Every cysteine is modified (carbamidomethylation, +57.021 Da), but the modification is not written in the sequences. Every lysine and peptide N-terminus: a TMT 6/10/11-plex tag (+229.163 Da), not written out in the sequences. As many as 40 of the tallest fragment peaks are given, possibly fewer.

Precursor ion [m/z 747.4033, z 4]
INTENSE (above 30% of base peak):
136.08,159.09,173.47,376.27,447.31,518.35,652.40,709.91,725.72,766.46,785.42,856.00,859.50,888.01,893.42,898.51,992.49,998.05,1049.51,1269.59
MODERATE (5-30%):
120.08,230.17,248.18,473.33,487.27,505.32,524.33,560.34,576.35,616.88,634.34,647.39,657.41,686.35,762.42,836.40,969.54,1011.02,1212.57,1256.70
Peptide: EQFSDGVGYGWIDALKDAAEK - 90%
Modified residues: only the fixed ones; Molecular formula: C127[13C]12H211N28[15N]3O41; Calculated mass: 2985.5692 Da; Bonds covered: 18 of 20; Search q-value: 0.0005; Source protein: asparagine synthase (glutamine-hydrolyzing) (CTHT_0063130, G0SEB2); Observed mass: 2985.584 Da
Peak assignments:
ion	m/z
imm. F	120.08
imm. Y	136.08
imm. W	159.09
tag ion	230.17
y1	376.27
b2	487.27
y2	505.32
y6^2	560.34
y3	576.35
y7^2	616.88
b3	634.34
y4	647.39
y8^2	652.40
internal-DALK	657.41
y9^2	709.91
y5	762.42
y10^2	766.46
b5	836.40
y11^2	859.50
y12^2	888.01
b6	893.42
y13^2	969.54
b7	992.49
y14^2	998.05
b8	1049.51
b9	1212.57
b10	1269.59

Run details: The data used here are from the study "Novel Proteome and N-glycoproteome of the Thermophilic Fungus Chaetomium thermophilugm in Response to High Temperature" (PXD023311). Material from Thermochaetoides thermophila was analysed. Recorded for this sample: strain: CGMCC 3.17990; material: mycelium; medium: CCM medium; time: 3 days growth; temperature: 30, 50 and 55 °C mixed in one TMT set; fraction: 2. Proteins were proteolysed with trypsin. For these measurements the instrument was Q Exactive Plus and fragmentation was done by HCD.